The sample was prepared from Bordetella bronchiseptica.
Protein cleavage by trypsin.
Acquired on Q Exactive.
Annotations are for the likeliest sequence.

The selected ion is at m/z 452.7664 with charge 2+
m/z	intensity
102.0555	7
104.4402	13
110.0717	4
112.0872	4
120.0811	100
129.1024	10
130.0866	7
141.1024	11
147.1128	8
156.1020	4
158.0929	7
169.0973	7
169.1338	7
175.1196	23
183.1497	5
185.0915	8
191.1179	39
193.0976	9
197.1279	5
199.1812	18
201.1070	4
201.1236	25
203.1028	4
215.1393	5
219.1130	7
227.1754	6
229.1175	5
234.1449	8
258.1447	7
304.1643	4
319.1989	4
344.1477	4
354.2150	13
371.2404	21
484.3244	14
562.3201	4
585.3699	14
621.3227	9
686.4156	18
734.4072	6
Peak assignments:
ion	m/z
y1	175.1196
y3	371.2404
y4	484.3244
y5	585.3699
y6	686.4156
b2	219.1130
y1-NH3	158.0929
y3-NH3	354.2150
a2	191.1179
int. PV-CO	169.1338
int. TT-H2O	185.0915
int. PV	197.1279
int. TT	203.1028
int. TL	215.1393
imm R-NH3	112.0872
imm F	120.0811
Top hit: AFTTLPVR, probability 0.99
PTMs: none | Monoisotopic mass: 903.5178 Da | Mass error: +0.5 ppm | Cleavages seen: 5 of 7 | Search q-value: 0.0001 | Protein match: Threonine ammonia-lyase (ilvA_1, A0ABR4RKX5) | Position in protein: 363-370 | Taxon: Bordetella bronchiseptica